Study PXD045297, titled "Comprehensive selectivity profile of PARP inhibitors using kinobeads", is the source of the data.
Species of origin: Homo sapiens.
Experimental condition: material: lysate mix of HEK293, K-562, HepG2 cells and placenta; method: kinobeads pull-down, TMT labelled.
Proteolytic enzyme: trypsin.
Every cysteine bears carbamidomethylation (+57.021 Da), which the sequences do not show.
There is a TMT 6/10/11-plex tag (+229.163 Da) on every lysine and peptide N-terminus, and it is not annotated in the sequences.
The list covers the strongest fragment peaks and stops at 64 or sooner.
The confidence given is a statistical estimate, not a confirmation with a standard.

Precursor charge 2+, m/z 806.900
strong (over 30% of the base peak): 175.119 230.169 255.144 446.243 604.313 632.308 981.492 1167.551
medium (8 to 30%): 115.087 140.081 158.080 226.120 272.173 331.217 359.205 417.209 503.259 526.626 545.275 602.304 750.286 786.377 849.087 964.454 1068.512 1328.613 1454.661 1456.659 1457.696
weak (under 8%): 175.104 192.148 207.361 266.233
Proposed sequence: TDGEPGPQGWSPR
Confidence in the match: secure, 99%
Competing matches: none
Mods: only the fixed ones | Formula: C67[13C]4H106N19[15N]O23 | Cleavages seen: 10 of 12 | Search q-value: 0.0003 | Protein: dCTP pyrophosphatase 1 (DCTPP1, Q9H773) | Position in protein: 75-87 | Organism: Homo sapiens | Residues the ladder does not order: P5-G6, P7-Q8
Assigned peaks:
y_1 +R	175.119
y_2 +P	272.173
y_3 +S	359.205
y_4 +W	545.275
y_5 +G	602.304
y_9	981.492
y_11 +GE	1167.551
b_1 +T	331.217
b_2 +D	446.243
b_3 +G	503.259
b_4 +E	632.308
b_6 +PG	786.377
b_9 +PQG	1068.512
y_2-17	255.144
y_9-17	964.454
a_4	604.313
int. PQ	226.120
cleaved tag	230.169